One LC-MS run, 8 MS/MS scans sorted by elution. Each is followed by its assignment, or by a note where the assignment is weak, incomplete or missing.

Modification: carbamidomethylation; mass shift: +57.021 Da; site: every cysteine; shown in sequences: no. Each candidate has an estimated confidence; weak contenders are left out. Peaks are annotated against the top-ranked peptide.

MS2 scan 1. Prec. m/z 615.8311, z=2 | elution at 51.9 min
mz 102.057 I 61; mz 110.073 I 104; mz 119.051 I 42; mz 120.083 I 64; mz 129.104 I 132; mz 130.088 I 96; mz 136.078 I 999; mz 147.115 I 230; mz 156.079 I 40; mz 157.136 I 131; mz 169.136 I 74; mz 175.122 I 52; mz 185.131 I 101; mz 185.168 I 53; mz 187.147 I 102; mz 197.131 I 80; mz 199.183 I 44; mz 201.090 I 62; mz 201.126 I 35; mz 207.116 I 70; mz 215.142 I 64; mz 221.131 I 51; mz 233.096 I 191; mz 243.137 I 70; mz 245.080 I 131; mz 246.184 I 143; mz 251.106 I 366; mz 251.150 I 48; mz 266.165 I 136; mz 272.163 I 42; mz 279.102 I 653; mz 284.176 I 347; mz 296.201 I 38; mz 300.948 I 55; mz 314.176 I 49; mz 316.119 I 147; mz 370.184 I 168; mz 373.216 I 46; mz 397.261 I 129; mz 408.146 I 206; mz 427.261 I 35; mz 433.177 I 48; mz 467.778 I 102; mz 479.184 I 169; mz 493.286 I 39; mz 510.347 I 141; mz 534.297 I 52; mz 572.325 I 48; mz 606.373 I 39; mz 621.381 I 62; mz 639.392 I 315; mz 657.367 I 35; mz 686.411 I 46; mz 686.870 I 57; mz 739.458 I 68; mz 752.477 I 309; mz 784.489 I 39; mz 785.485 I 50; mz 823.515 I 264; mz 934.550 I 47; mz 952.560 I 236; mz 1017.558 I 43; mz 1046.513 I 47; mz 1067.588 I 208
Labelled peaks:
y1 +K	147.115
y2 +H	284.176
y3 +L	397.261
y4 +L	510.347
y5 +E	639.392
y6 +I	752.477
y7 +A	823.515
y8 +E	952.560
y9 +D	1067.588
y9^2+	534.297
b2 +YD	279.102
b3 +E	408.146
b4 +A	479.184
y1-H2O	129.104
y1-NH3	130.088
y2-H2O	266.165
y5-H2O	621.381
y8-H2O	934.550
y8-H2O^2+	467.778
a2	251.106
internal AI-CO	157.136
internal AI	185.131
internal EA	201.090
internal IE-CO	215.142
internal IE	243.137
internal DE	245.080
internal EAI	314.176
internal DEA	316.119
internal AIEL	427.261
internal ELLH	493.286
immonium E	102.057
immonium H	110.073
immonium Y	136.078
Candidate: YDEAIELLHK [0.99]
Mods: none | Molecular formula: C56H87N13O18 | Share of listed intensity explained: 76% | Bond coverage: 9 of 9 | Neutral mass: 1229.648 Da

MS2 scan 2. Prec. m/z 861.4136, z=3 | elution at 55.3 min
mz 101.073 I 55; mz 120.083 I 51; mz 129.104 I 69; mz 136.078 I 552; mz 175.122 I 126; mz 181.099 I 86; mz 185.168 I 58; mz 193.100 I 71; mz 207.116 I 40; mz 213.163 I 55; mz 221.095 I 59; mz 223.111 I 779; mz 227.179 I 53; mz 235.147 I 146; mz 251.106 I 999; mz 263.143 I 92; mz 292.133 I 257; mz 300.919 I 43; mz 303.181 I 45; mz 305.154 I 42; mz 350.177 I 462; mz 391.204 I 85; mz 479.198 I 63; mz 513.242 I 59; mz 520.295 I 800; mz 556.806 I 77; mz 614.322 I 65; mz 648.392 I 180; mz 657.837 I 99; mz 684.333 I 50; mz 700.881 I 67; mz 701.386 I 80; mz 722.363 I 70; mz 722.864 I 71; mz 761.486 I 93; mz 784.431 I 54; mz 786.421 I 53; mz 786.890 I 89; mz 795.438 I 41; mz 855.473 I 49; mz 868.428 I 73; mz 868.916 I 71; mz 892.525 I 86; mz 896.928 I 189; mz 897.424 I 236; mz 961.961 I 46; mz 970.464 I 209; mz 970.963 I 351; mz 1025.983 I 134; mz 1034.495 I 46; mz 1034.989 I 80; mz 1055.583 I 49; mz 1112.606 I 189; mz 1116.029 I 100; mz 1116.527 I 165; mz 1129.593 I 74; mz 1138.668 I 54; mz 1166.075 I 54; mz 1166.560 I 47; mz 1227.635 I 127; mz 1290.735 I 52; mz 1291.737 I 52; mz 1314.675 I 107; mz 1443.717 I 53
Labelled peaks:
y1 +R	175.122
y4 +PFT	520.295
y5 +K	648.392
y19^2+	1166.560
b2 +SY	251.106
b3 +V	350.177
b4 +Y	513.242
a2	223.111
internal GY-CO	193.100
internal GY	221.095
internal YV-CO	235.147
internal YV	263.143
internal YQ	292.133
internal VYQ	391.204
immonium Q	101.073
immonium F	120.083
immonium Y	136.078
Candidate: SYVYQFGYEESTGYM[+15.9949]LKPFTR [0.40]
Neutral mass: 2581.219 Da

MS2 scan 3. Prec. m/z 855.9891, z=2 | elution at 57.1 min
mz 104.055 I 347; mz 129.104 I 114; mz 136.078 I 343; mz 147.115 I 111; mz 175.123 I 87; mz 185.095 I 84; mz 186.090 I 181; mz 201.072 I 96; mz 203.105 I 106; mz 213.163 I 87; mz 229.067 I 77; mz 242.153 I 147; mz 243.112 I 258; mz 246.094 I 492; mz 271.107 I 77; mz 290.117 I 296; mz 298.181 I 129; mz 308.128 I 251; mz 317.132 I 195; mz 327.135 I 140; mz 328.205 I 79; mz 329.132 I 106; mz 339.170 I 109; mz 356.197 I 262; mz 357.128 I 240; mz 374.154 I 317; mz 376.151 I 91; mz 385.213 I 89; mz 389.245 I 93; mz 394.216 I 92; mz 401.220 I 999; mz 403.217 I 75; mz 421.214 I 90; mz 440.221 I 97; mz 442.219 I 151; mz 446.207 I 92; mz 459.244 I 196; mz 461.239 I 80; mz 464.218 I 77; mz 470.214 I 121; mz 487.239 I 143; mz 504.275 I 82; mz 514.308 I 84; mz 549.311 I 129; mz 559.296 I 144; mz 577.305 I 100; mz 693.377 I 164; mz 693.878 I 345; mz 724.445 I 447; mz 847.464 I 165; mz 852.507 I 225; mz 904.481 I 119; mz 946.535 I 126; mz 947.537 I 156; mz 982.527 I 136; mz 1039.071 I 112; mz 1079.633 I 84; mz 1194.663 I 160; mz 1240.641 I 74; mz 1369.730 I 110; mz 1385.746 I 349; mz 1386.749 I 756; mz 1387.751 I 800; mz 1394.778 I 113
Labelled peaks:
y1 +R	175.123
y3 +PE	401.220
y4 +I	514.308
y6 +PL	724.445
y7 +Q	852.507
y9 +NI	1079.633
y10 +D	1194.663
y12 +SL	1394.778
b2 +TT	203.105
b2-H2O	185.095
b3-H2O	298.181
b4-H2O	385.213
internal NIQ	356.197
Candidate: TTISLDNIQPLIPER with an M+1 precursor [0.99]
Mods: none | Molecular formula: C75H128N20O25 | Share of listed intensity explained: 24% | Bond coverage: 9 of 14 | Species: Brochothrix thermosphacta | Neutral mass: 1709.964 Da (M+1 peak)

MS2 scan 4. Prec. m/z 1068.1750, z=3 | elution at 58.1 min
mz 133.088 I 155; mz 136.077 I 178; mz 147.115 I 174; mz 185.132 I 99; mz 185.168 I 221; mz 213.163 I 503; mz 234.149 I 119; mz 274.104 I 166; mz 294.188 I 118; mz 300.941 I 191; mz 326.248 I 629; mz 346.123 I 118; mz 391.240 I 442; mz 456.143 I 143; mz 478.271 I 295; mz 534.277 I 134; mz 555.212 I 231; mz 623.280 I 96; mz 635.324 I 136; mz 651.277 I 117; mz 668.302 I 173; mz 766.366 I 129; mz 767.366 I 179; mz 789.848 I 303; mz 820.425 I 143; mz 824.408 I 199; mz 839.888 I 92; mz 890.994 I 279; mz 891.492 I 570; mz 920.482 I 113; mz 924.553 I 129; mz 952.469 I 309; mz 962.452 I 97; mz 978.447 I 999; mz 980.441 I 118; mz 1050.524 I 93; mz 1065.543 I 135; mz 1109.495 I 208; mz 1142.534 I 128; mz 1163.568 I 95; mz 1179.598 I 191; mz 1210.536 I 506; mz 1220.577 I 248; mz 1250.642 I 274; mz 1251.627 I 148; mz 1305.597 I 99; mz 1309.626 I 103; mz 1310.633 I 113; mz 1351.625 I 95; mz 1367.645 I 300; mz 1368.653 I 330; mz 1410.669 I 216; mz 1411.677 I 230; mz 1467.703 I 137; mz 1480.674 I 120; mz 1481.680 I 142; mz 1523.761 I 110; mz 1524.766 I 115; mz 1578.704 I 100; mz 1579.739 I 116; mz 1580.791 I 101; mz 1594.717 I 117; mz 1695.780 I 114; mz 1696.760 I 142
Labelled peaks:
y1 +K	147.115
y2 +F	294.188
y3 +P	391.240
y4 +S	478.271
y7 +NTM	824.408
y8 +Q	952.469
y9 +I	1065.543
y10 +N	1179.598
y11 +A	1250.642
y12 +C	1410.669
y13 +L	1523.761
y23^2+	1351.625
b9	1142.534
b10 +Y	1305.597
b13 +TGD	1578.704
b13^2+	789.848
internal CAN	346.123
immonium Y	136.077
y12 isotope	1411.677
y13 isotope	1524.766
Candidate: EQLQHLYDDYTGDVLCANIQNTMSPFK with an M+2 precursor [0.99]
Mods: only the fixed ones | Molecular formula: C139H210N36O47S2 | Share of listed intensity explained: 30% | Bond coverage: 15 of 26 | Neutral mass: 3201.503 Da (M+2 peak)

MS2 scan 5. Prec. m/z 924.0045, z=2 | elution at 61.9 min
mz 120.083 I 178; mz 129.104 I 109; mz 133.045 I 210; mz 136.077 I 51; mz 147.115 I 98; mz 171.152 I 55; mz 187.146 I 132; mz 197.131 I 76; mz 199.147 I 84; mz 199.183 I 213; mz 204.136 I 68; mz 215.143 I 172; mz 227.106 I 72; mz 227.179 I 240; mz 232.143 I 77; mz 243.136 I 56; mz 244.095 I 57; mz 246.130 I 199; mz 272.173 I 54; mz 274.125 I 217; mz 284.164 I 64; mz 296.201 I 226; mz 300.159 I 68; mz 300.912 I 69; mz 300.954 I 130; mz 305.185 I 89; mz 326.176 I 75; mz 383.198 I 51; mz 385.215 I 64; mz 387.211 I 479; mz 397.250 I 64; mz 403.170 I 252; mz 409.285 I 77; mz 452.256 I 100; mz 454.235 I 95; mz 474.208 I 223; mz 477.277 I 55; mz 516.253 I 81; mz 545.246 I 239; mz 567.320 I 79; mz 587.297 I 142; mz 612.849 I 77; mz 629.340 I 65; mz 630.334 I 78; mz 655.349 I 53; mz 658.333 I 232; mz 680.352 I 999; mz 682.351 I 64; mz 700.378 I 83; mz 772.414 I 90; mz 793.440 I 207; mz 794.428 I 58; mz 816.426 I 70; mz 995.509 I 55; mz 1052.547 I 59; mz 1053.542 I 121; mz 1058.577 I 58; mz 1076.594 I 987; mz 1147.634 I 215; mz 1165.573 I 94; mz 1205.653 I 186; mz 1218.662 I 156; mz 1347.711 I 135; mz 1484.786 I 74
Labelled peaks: no assignments
Candidate: no peptide assigned
Neutral mass: 1845.994 Da

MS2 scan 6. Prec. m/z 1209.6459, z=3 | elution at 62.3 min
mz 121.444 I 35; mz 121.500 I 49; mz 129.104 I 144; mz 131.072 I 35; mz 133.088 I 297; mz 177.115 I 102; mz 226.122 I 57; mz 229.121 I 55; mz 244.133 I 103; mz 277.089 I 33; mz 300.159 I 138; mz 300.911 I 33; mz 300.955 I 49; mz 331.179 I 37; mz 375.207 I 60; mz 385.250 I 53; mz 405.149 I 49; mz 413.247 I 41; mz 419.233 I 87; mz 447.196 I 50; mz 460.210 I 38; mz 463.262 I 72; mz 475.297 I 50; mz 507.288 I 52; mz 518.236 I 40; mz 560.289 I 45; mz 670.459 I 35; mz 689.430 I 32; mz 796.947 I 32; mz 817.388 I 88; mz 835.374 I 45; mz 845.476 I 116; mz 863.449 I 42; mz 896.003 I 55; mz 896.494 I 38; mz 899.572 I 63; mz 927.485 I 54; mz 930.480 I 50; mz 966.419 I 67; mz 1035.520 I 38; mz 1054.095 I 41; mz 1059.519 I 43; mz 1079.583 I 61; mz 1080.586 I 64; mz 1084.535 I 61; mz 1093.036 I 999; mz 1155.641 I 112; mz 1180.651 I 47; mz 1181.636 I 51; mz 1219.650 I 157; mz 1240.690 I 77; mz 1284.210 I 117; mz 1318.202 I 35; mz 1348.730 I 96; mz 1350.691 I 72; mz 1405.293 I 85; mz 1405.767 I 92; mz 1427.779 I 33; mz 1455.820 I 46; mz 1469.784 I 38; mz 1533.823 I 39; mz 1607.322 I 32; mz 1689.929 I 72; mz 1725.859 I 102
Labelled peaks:
y4	475.297
y6 +TI	689.430
y8 +PI	899.572
y14	1455.820
y15^2+ +H	796.947
y16 +P	1689.929
y16^2+	845.476
y17^2+ +T	896.003
y22^2+	1155.641
y24^2+ +GL	1240.690
y25^2+ +S	1284.210
y26^2+ +E	1348.730
y29^2+ +EQL	1533.823
b2 +LD	229.121
b3 +A	300.159
b4 +I	413.247
b5 +M[+15.9949]	560.289
b7 +EQ	817.388
b8 +L	930.480
b9 +E	1059.519
y1-H2O	129.104
a4	385.250
internal GLGF	375.207
internal M[+15.9949]EQ	405.149
internal LGFT	419.233
internal DAIM[+15.9949]	447.196
internal FTTL	463.262
internal IM[+15.9949]EQ	518.236
Candidate: LDAIM[+15.9949]EQLESGLGFTTLTPHGGALEEPITIQSIK with an M+1 precursor [0.90]
Mods: oxidation on M5 | Molecular formula: C160H261N39O54S | Share of listed intensity explained: 38% | Bond coverage: 16 of 33 | Species: Brochothrix thermosphacta | Neutral mass: 3625.916 Da (M+1 peak)

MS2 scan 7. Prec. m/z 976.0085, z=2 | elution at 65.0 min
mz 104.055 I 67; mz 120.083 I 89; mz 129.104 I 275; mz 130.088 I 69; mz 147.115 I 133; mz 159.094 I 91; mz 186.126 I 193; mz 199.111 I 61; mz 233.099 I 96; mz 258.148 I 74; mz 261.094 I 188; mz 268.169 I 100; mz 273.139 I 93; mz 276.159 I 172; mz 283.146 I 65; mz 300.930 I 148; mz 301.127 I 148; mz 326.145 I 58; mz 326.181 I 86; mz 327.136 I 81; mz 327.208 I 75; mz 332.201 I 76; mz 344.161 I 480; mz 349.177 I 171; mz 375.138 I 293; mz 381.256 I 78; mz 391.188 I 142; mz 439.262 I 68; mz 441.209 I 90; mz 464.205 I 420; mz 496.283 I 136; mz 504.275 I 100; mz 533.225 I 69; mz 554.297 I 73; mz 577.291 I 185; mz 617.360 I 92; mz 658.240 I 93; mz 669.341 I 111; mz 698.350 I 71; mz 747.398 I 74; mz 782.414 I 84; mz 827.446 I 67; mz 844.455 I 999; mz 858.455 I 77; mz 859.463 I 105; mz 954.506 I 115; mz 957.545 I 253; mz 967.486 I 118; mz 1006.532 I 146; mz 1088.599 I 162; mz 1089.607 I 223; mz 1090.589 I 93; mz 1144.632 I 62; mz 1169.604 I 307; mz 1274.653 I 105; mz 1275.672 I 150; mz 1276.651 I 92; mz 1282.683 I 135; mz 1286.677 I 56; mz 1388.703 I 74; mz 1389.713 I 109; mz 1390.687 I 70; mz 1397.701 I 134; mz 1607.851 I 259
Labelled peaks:
y1 +K	147.115
y2 +E	276.159
y3 +D	391.188
y4 +L	504.275
y5 +L	617.360
y7 +NQ	859.463
y8 +F	1006.532
y9 +Y	1169.604
y10 +I	1282.683
y11 +D	1397.701
y13 +PL	1607.851
b3 +[+43.0058]-GKD	344.161
b4 +P	441.209
b5 +L	554.297
b7 +DI	782.414
y1-H2O	129.104
y1-NH3	130.088
y2-H2O	258.148
y12-NH3^2+	747.398
b3-H2O	326.145
b3-NH3	327.136
precursor-NH3^2+	967.486
internal PLDI	439.262
immonium F	120.083
Candidate: [+43.0058]-GKDPLDIYFNQLLDEK [0.75]
Neutral mass: 1950.002 Da

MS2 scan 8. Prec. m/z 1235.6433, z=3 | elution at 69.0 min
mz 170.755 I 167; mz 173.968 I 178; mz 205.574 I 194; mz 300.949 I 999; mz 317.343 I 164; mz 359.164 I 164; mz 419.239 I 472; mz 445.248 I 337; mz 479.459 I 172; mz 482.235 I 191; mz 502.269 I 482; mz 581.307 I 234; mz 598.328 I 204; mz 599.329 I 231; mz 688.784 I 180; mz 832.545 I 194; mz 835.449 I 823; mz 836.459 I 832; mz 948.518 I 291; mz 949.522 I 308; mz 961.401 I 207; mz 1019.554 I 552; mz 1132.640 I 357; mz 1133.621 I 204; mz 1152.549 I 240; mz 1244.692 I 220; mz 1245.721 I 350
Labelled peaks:
y5	445.248
y6 +G	502.269
y10	948.518
y11 +A	1019.554
y12 +I	1132.640
y13 +L	1245.721
b6	598.328
b6 isotope	599.329
y10 isotope	949.522
Candidate: EALANVYTTDNEAFTSEITQEELIALGYLGGPGSK with an M+3 precursor [0.50]; EALANVYTTDN[+0.9840]EAFTSEITQEELIALGYLGGPGSK with an M+2 precursor [0.05]
Deamidation and a 13C precursor both add about 1 Da.
Neutral mass: 3703.908 Da (M+3 peak)

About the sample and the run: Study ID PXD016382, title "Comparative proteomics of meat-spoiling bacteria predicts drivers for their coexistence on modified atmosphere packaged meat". Sample details: material: bacterial cells; medium: meat simulation medium; time: exponential growth phase. Peptides were generated by digestion with trypsin. The spectra come from Q Exactive HF-X, and fragmentation was by HCD.